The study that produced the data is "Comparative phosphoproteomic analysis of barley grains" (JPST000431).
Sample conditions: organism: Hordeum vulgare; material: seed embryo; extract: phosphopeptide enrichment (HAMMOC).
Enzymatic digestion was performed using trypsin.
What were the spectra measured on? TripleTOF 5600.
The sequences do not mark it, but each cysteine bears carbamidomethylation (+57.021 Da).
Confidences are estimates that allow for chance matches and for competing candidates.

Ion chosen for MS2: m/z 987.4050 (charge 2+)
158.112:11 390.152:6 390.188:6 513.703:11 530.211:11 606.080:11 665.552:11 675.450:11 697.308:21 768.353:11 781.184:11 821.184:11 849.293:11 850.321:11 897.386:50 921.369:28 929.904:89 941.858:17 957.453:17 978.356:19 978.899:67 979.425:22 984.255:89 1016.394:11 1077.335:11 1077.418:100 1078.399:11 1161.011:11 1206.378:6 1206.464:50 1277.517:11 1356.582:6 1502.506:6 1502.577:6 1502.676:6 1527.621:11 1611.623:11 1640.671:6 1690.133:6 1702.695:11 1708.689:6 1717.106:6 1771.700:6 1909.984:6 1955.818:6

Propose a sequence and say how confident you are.
1) DRCCQELDEAPQHCR [secure, 99%]

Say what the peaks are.
y5 697.308
y6 768.353
y7 897.386
y13 1702.695
y14(2+) 929.904
b6 849.293
b8 1077.418
b9 1206.464
b12 1502.577
y14-NH3(2+) 921.369
b8-H2O(2+) 530.211
precursor-NH3(2+) 978.899

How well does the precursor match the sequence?
The m/z calculates to 987.4042, so the error is +0.8 ppm.